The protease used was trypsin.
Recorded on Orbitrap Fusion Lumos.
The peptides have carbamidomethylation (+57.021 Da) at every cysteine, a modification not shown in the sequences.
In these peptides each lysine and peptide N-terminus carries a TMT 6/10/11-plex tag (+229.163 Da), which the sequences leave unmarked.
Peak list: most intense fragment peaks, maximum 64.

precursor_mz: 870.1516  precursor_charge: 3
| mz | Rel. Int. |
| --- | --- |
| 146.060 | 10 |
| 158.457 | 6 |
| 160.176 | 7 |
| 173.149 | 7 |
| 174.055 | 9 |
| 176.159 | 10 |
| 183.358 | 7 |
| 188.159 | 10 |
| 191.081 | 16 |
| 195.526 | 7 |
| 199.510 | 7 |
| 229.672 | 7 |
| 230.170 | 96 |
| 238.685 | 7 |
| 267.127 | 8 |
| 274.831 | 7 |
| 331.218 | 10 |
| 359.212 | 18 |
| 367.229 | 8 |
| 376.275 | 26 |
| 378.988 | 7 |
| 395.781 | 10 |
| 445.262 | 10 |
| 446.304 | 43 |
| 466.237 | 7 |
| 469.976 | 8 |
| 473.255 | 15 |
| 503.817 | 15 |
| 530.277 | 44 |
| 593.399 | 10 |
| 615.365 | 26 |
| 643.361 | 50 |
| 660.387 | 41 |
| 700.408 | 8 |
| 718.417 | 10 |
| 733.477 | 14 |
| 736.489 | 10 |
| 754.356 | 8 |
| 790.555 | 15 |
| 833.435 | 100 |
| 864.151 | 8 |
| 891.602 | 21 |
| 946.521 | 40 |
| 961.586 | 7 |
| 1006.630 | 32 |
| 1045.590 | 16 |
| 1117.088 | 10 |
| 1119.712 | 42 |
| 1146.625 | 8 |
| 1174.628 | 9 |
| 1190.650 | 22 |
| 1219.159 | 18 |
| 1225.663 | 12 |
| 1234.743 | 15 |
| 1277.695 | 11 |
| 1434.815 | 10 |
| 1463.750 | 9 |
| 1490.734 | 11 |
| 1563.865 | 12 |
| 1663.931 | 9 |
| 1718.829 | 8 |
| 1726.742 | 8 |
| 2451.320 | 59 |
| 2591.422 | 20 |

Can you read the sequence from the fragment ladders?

The precursor at m/z 870.1516, charge 3+, has a neutral mass of 2607.433 Da.

Starting from water plus a proton (19.018), the y series reads from the C-terminus:
y1 376.275: +357.257 = K(+229.16)
y3 790.555: +414.280 = a gap that may be G + K(+229.16) (this step gives no order)
y4 891.602: +101.047 = T
y5 1006.630: +115.028 = D
y6 1119.712: +113.082 = L/I
y7 1234.743: +115.031 = D
y9 1434.815: +200.072 = a gap that may be A + E (this step gives no order)
y10 1563.865: +129.050 = E
Delta (MH+ - last y): 1044.58 = a gap (residues unknown)

The b ladder begins at 1.007 (a proton) and is read from the N-terminus:
b1 359.212: +358.205 = E with the terminal +229.16
b2 473.255: +114.043 = N
b3 530.277: +57.022 = G
b4 643.361: +113.084 = L/I
b5 833.435: +190.074 = W(+3.99)
b6 946.521: +113.086 = L/I
b7 1045.590: +99.069 = V
b8 1174.628: +129.038 = E

Putting the steps together: ENGLW(+3.99)LVE<200.072>DLDT<414.280>K. This is not a full sequence. Any L could be I.

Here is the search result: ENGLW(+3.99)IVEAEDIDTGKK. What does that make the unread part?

Gap 200.072 -> AE (200.080)
Gap 414.280 -> GK(+229.16) (414.279)
The peptide's calculated mass is 2607.436 Da.

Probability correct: 0.90
Marked peaks: 376.275 -> y1; 790.555 -> y3; 395.781 -> y3(2+); 891.602 -> y4; 446.304 -> y4(2+); 1006.630 -> y5; 503.817 -> y5(2+); 1119.712 -> y6; 1234.743 -> y7; 1434.815 -> y9; 1563.865 -> y10; 359.212 -> b1; 473.255 -> b2; 530.277 -> b3; 643.361 -> b4; 833.435 -> b5; 946.521 -> b6; 1045.590 -> b7; 1174.628 -> b8; 1117.088 -> b16(2+); 331.218 -> a1; 445.262 -> a2; 615.365 -> a4; 864.151 -> precursor-H2O(3+); 230.170 -> cleaved tag